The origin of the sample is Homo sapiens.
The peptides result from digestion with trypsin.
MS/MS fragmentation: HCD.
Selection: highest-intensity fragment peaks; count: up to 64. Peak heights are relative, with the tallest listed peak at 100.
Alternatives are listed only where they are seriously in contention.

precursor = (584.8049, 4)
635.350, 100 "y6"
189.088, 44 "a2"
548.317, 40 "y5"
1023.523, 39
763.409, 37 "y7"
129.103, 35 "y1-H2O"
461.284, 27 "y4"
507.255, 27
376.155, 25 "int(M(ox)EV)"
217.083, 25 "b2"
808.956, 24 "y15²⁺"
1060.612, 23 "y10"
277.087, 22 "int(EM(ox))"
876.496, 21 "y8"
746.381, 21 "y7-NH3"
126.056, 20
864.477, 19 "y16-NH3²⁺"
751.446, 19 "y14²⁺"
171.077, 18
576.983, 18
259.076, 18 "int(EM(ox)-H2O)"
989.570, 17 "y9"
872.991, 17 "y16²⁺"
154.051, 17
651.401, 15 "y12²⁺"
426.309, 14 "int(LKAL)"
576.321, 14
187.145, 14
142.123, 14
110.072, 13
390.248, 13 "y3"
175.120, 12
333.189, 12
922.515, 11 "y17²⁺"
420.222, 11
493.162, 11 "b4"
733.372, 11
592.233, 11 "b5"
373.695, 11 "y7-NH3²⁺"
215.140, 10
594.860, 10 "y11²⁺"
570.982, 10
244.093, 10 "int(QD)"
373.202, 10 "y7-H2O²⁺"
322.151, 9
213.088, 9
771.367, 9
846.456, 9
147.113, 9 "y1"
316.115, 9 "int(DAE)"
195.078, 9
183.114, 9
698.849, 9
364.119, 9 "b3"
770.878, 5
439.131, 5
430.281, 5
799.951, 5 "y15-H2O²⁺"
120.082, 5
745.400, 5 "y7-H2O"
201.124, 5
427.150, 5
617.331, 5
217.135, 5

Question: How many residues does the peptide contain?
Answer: 21 amino acid residues.

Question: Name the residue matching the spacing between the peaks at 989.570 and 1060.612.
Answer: Observed 71.042, residue mass 71.037, matched to alanine (A).

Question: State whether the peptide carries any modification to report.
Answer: Yes, report oxidation on M3.

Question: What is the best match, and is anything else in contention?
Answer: SEM(ox)EVQDAELKALLQSSASRK (very strong)

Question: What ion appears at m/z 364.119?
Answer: You are looking at b3 at m/z 364.119, which corresponds to the first 3 residues (SEM), charge 1+.

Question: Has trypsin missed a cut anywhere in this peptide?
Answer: 2 left uncut: after K11 and R20.

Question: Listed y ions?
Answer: y1, y3, y4, y5, y6, y7, y8, y9, y10, y11, y12, y14, y15, y16 and y17.

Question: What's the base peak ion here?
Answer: What appears at m/z 635.350 is y6, namely the last 6 residues (SSASRK), charge 1+.